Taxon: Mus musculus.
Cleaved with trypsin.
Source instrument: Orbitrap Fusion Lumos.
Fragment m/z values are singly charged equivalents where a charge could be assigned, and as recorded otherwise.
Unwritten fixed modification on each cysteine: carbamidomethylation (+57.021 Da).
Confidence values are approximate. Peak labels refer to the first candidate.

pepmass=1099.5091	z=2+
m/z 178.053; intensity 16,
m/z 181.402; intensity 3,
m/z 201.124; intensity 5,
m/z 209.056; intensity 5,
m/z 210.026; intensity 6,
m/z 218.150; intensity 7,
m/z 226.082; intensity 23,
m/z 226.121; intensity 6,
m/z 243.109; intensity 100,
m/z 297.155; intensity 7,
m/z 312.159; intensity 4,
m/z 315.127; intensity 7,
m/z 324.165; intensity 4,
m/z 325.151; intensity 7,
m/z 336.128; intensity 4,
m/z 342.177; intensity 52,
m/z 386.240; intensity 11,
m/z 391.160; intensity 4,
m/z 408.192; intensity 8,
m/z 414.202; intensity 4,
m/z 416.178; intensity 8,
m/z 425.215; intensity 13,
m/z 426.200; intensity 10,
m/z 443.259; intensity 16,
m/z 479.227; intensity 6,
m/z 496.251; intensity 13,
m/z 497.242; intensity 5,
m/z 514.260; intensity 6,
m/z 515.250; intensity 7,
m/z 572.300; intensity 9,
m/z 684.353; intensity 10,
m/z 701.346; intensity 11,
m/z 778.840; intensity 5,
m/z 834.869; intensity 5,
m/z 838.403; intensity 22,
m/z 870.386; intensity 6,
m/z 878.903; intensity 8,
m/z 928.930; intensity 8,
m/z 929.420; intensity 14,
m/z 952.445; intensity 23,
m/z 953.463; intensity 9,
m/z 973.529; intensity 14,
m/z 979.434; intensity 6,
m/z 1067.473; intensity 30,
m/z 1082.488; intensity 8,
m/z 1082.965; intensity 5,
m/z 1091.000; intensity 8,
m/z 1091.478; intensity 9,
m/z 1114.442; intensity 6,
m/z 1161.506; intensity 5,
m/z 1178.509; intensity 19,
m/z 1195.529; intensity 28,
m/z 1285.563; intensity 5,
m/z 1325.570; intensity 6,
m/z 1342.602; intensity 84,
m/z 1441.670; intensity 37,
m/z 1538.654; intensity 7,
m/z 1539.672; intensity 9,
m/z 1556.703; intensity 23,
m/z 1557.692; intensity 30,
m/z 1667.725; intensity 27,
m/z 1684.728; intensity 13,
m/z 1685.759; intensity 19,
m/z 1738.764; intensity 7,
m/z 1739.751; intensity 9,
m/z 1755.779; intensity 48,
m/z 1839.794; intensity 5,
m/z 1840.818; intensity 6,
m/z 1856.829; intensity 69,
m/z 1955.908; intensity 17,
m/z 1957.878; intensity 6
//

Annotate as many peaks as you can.
201.124 [y_2-NH3], 218.150 [y_2], 226.082 [b_2-NH3], 243.109 [b_2], 297.155 [GPAA internal], 315.127 [AQD internal], 324.165 [b_3-H2O], 325.151 [b_3-NH3], 342.177 [b_3], 386.240 [y_4], 391.160 [FQD internal], 416.178 [TAQD internal], 425.215 [b_4-H2O], 426.200 [b_4-NH3], 443.259 [y_5], 496.251 [b_5-H2O], 497.242 [b_5-NH3], 514.260 [b_5], 572.300 [y_6], 701.346 [y_7], 778.840 [y_14²⁺], 838.403 [y_8], 928.930 [y_17²⁺], 952.445 [y_9], 1067.473 [y_10], 1091.000 [p-NH3²⁺], 1178.509 [y_11-NH3], 1195.529 [y_11], 1325.570 [y_12-NH3], 1342.602 [y_12], 1441.670 [y_13], 1539.672 [y_14-NH3], 1556.703 [y_14], 1667.725 [y_15-NH3], 1755.779 [b_15], 1839.794 [y_17-NH3], 1856.829 [y_17], 1955.908 [y_18]

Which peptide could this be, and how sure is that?
* NQVTAQDVFQDNHEEGPAAK (0.99)

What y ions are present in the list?
y2, y4, y5, y6, y7, y8, y9, y10, y11, y12, y13, y14, y17 and y18.

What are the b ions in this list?
b2, b3, b5 and b15.

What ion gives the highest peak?
The signal at m/z 243.109 corresponds to b_2, namely the first 2 residues (NQ), charge 1+.

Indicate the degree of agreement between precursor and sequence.
From the calculated m/z, 1099.5091, an error of 0.0 ppm follows.